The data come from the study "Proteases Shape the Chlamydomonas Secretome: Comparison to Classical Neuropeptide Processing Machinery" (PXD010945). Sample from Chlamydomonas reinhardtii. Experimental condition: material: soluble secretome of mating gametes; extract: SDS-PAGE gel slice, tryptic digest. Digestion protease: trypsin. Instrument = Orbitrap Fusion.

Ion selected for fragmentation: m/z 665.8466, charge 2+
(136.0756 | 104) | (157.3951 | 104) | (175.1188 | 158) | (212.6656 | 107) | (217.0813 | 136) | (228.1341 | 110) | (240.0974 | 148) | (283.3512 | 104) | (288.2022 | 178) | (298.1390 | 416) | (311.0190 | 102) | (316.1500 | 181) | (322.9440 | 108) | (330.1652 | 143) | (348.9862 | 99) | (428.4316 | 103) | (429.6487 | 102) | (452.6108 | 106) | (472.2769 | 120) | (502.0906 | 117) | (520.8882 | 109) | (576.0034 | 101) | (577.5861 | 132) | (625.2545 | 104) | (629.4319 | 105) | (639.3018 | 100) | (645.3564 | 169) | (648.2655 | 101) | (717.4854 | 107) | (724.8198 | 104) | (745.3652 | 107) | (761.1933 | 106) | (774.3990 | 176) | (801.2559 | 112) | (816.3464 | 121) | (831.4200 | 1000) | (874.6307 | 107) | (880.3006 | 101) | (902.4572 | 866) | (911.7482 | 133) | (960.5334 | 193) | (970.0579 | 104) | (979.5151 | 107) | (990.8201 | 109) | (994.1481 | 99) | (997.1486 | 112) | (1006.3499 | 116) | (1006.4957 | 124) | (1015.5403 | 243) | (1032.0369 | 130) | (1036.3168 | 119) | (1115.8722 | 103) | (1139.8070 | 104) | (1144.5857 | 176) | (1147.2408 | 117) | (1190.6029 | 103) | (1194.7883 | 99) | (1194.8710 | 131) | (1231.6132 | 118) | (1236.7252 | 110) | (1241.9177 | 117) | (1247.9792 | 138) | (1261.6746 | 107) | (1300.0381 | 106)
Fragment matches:
175.1188 y(1) +R
288.2022 y(2) +L
645.3564 y(5) +VEE
774.3990 y(6) +E
831.4200 y(7) +G
902.4572 y(8) +A
1015.5403 y(9) +L
1144.5857 y(10) +E
1231.6132 y(11) +S
316.1500 b(3) +VSE
298.1390 b(3)-H2O
330.1652 int. SEL
Candidates:
- VSELAGEVEELR - 99%
Modifications: none
Protein: GRIP domain-containing protein (CHLRE_09g398808v5, A0A2K3DEU8)
Order not fixed by the main ion series: V8-E10